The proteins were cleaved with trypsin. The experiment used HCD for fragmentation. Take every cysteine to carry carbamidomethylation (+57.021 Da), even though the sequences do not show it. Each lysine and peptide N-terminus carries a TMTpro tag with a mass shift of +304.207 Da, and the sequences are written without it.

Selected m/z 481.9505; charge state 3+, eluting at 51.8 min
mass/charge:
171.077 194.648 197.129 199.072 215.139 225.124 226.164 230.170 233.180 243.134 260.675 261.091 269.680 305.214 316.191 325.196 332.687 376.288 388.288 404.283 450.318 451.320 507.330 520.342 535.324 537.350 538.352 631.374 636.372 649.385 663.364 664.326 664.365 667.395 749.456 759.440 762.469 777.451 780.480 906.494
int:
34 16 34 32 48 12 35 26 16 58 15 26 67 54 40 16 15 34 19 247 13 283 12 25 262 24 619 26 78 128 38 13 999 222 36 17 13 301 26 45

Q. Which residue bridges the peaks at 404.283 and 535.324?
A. For a gap of 131.041, the match is methionine (M), with residue mass 131.040.

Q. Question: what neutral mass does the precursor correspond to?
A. The m/z less the proton mass (1.00728), all multiplied by 3, is 1442.830 Da.

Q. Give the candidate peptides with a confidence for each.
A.
#1 VMELESK (prob. 0.99)

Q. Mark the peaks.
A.
- internal EL-CO, 215.139
- internal EL-H2O, 225.124
- y(1)(2+), 226.164
- internal EL, 243.134
- y(2)-H2O(2+), 260.675
- internal ME, 261.091
- y(2)(2+), 269.680
- tag ion, 305.214
- y(3)-H2O(2+), 325.196
- a(1), 376.288
- b(1), 404.283
- y(1), 451.320
- a(2), 507.330
- y(2)-H2O, 520.342
- b(2), 535.324
- y(2), 538.352
- a(3), 636.372
- y(3)-H2O, 649.385
- b(3), 664.365
- y(3), 667.395
- a(4), 749.456
- b(4)-H2O, 759.440
- y(4)-H2O, 762.469
- b(4), 777.451
- y(4), 780.480
- b(5), 906.494

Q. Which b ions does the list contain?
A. b1, b2, b3, b4 and b5.

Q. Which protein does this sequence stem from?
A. Platelet-activating factor acetylhydrolase IB subunit beta (Pafah1b1, P63005), residues 65 to 71.

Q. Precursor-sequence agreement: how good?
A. theoretical_mz=481.9506; error=-0.2 ppm.